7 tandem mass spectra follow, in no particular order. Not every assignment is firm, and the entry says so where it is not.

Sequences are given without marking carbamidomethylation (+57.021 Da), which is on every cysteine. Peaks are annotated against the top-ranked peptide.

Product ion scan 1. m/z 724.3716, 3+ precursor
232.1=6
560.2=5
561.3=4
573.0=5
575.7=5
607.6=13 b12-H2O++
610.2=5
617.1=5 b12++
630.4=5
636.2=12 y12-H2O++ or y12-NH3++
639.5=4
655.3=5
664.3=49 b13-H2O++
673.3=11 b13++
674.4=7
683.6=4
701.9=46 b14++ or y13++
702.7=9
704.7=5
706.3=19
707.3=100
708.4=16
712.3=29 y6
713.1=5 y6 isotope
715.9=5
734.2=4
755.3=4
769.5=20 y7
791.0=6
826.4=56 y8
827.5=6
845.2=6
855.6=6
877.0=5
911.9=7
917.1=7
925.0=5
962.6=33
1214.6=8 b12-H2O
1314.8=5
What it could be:
- VAGDEVAQLYVSLGGPDDPIR, probability 0.60
- something unlisted, probability 0.40

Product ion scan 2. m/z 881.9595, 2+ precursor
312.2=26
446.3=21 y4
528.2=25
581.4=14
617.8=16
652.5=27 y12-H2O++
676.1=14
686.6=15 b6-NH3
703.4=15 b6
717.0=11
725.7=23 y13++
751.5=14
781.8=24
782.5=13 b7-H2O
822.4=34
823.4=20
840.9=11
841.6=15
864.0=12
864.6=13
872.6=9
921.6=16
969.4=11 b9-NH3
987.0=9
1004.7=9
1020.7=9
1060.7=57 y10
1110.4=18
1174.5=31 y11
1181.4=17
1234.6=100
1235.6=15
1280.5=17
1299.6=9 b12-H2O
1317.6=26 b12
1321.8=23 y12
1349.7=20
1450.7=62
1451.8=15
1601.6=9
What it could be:
- SLLQFNPDAFAIAAER, probability 0.90

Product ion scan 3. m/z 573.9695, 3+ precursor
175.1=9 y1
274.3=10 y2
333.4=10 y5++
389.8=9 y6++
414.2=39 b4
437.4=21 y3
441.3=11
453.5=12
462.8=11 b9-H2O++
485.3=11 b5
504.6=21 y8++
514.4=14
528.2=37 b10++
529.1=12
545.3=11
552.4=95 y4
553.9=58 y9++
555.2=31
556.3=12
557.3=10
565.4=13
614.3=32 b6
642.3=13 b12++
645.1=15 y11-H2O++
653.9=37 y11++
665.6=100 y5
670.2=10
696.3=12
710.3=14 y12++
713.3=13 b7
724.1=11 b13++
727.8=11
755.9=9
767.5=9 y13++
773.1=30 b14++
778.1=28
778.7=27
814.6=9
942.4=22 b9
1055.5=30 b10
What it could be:
- DANIAEVTQIIDYVR, probability 0.99

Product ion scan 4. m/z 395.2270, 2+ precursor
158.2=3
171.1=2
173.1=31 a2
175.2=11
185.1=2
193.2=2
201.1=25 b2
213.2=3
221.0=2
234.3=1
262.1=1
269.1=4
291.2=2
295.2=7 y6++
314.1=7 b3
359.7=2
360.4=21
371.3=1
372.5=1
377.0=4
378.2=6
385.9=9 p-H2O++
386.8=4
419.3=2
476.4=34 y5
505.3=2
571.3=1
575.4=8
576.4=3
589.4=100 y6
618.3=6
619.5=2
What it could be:
- SLIGQGSK, probability 0.99

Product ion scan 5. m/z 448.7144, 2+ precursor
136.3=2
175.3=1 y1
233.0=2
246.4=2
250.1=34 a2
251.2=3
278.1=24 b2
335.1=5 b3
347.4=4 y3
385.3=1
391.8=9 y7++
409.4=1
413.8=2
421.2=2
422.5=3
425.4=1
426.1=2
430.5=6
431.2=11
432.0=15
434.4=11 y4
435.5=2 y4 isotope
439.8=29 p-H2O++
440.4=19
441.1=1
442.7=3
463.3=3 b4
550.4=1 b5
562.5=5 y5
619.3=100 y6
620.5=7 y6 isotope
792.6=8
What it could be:
- NYGQSTAR, probability 0.99

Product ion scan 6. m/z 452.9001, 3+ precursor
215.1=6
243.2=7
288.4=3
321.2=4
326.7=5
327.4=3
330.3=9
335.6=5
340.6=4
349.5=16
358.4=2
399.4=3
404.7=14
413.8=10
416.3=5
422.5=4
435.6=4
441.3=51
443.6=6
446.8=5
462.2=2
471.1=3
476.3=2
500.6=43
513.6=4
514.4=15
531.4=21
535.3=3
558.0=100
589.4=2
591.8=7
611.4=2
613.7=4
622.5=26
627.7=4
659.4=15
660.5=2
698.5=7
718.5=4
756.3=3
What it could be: no confident match

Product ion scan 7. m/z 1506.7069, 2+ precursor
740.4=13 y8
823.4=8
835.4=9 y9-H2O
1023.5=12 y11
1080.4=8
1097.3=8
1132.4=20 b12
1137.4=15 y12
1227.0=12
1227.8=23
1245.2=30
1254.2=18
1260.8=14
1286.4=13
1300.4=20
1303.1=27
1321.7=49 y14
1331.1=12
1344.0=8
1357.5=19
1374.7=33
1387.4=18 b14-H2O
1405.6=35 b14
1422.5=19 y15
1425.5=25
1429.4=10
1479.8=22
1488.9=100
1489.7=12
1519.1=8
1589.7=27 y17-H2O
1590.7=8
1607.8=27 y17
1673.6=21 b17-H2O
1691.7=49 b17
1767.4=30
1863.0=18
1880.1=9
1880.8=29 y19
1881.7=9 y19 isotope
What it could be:
- FSVTAPSGANTVLCANTPSNLGLTCTSGASG, probability 0.90

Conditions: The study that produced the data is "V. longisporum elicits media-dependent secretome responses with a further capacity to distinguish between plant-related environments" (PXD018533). The sample under study is from Verticillium longisporum. The sample: strain: Vl43; material: culture supernatant (exoproteome); medium: simulated xylem medium; time: 4 days in test medium after 4 days pre-culture. The protease used was trypsin. For these measurements the instrument was LTQ Orbitrap Velos and fragmentation was done by CID. Fragments were measured at unit resolution, so match them within 0.5 m/z.